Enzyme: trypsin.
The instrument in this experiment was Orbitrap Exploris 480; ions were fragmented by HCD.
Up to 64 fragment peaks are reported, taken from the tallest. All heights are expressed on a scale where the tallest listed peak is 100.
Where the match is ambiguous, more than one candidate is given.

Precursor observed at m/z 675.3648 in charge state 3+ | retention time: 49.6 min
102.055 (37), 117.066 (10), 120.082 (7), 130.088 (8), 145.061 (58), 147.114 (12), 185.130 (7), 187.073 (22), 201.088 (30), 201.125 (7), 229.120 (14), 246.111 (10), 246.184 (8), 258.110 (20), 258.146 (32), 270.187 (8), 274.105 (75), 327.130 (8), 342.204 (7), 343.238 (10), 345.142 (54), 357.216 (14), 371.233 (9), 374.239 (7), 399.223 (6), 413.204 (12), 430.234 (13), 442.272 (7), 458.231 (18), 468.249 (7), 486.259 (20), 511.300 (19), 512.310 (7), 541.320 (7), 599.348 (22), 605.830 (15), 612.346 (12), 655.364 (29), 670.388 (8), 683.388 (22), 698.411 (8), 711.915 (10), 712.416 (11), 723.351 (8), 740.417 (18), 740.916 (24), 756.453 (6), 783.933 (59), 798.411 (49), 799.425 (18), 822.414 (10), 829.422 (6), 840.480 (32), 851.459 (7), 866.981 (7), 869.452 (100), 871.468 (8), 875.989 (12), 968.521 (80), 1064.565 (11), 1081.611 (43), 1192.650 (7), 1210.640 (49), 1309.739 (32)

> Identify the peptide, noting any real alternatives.
SGEALSGIVELVADATHQVK, very strong, 99%

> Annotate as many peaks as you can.
102.055 (imm(E)), 117.066 (a2), 130.088 (y1-NH3), 145.061 (b2), 147.114 (y1), 185.130 (AL internal), 187.073 (GE internal), 201.088 (EA internal), 201.125 (LS internal), 229.120 (VE internal), 246.111 (a3), 246.184 (y2), 258.110 (GEA internal), 258.146 (LSG internal), 274.105 (b3), 327.130 (b4-H2O), 342.204 (y6(2+)), 345.142 (b4), 357.216 (y3-NH3), 371.233 (LSGI internal), 374.239 (y3), 430.234 (a5), 458.231 (b5), 511.300 (y4), 605.830 (y11(2+)), 612.346 (y5), 655.364 (y12(2+)), 683.388 (y6), 711.915 (y13(2+)), 712.416 (y13(2+) 13C), 740.417 (y14(2+)), 740.916 (y14(2+) 13C), 783.933 (y15(2+)), 798.411 (y7), 840.480 (y16(2+)), 866.981 (y17-H2O(2+)), 869.452 (y8), 875.989 (y17(2+)), 968.521 (y9), 1064.565 (y10-NH3), 1081.611 (y10), 1192.650 (y11-H2O), 1210.640 (y11), 1309.739 (y12)

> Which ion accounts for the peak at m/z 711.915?
m/z 711.915: y13(2+), the last 13 residues (IVELVADATHQVK), charge 2+.

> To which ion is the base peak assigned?
m/z 869.452 = y8; the last 8 residues (ADATHQVK), charge 1+.

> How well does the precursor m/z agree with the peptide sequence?
Using the theoretical m/z of 675.3601, one obtains an error of +6.9 ppm.

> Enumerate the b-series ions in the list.
b2, b3, b4 and b5.